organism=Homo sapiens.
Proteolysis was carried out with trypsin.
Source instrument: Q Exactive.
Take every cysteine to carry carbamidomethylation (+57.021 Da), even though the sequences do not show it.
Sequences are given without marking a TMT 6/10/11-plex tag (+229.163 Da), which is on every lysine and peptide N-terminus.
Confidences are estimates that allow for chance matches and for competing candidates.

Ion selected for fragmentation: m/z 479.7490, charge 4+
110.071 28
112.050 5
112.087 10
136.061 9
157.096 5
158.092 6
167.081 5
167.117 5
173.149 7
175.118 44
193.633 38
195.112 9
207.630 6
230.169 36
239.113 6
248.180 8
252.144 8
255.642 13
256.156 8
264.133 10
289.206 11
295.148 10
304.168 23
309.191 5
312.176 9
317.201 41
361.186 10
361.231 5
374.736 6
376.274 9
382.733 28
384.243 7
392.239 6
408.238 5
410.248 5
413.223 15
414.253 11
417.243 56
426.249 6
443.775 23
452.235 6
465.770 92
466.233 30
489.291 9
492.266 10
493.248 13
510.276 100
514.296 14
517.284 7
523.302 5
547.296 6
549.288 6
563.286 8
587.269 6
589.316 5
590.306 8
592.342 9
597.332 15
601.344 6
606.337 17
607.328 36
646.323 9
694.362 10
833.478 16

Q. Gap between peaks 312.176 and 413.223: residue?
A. They sit 101.047 apart, and that matches threonine (T) (residue mass 101.048).

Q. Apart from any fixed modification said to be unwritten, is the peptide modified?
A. Yes, record phosphorylation on S6.

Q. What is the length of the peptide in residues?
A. Length: 15 residues.

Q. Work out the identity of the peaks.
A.
* 110.07 = immonium H
* 112.09 = immonium R-NH3
* 158.09 = y1-NH3
* 167.12 = internal-PP-CO
* 175.12 = y1
* 195.11 = internal-PP
* 230.17 = tag ion
* 239.11 = internal-TH
* 255.64 = y4++
* 289.21 = a1
* 295.15 = y2-NH3
* 304.17 = y5++
* 312.18 = y2
* 317.20 = b1
* 382.73 = b5++
* 413.22 = y3
* 414.25 = b2
* 417.24 = b6-H3PO4++
* 465.77 = b7-H3PO4++
* 466.23 = b6++
* 492.27 = y4-H2O
* 493.25 = y4-NH3
* 510.28 = y4
* 514.30 = b8-H3PO4++
* 563.29 = b8++
* 589.32 = y5-H2O
* 590.31 = y5-NH3
* 606.34 = b10-H3PO4++
* 607.33 = y5
* 646.32 = b10-H2O++
* 694.36 = y6
* 833.48 = b6-H3PO4

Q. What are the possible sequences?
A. SPPPRS[+79.9663]PPPSPPTHR
Posterior probability: 0.99

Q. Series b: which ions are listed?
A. b1, b2, b5, b6 and b8.

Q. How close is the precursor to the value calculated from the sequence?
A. Using the theoretical m/z of 479.7490, one obtains an error of 0.0 ppm.

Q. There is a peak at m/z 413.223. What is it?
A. The m/z 413.223 peak is y3, meaning the last 3 residues (THR), charge 1+.